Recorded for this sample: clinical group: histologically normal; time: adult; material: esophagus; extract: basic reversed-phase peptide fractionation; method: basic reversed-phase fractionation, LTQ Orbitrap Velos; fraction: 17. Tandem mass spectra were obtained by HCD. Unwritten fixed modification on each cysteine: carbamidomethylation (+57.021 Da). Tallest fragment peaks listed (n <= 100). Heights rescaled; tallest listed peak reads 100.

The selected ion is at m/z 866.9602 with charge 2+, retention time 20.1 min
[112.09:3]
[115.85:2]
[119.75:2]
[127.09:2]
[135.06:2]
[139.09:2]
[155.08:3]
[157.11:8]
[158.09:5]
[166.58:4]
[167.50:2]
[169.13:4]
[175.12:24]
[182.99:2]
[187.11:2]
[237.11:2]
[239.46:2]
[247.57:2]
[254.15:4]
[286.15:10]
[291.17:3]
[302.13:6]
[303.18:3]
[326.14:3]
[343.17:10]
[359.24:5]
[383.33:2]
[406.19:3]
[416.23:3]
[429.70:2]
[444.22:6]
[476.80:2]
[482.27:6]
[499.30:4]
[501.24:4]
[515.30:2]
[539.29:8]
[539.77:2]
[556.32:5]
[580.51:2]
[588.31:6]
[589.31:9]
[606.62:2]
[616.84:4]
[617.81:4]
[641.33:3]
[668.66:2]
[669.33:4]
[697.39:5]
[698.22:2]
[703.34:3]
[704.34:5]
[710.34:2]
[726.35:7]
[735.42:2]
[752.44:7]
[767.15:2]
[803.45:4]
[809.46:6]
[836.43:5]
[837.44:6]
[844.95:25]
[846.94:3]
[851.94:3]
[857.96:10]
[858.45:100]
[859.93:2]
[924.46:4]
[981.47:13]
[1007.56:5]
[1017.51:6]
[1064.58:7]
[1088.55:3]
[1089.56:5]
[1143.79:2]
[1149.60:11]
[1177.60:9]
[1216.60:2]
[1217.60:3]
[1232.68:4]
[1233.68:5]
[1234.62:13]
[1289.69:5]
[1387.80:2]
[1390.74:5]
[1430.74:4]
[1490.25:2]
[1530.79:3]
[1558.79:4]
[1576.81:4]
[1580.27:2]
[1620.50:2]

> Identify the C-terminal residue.
Arginine, R.

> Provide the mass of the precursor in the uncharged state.
1731.906 Da; that is (m/z − 1.00728) times 2.

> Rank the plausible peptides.
RGETGPAGPTGPVGPVGAR (0.99)

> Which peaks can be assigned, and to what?
112.09 Imm-R-NH3; 127.09 internal GP-CO; 155.08 internal GP; 157.11 y1-H2O; 158.09 y1-NH3; 175.12 y1; 254.15 internal GPV; 286.15 y3-NH3; 303.18 y3; 326.14 b3-NH3; 343.17 b3; 416.23 a4; 444.22 b4; 482.27 y5-NH3; 499.30 y5; 501.24 b5; 539.29 y6-NH3; 539.77 b12^2; 556.32 y6; 616.84 y14^2; 617.81 b14^2; 641.33 a7; 669.33 b7; 726.35 b8; 735.42 y8-NH3; 752.44 y8; 809.46 y9; 857.96 prec-H2O^2; 858.45 prec-NH3^2; 981.47 b11; 1007.56 y11; 1064.58 y12; 1149.60 a13; 1177.60 b13; 1216.60 b14-H2O; 1217.60 b14-NH3; 1232.68 y14; 1233.68 y14 M+1; 1234.62 b14; 1289.69 y15; 1390.74 y16; 1430.74 b16; 1558.79 b18; 1576.81 y18

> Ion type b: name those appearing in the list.
b3, b4, b5, b7, b8, b11, b12, b13, b14, b16 and b18.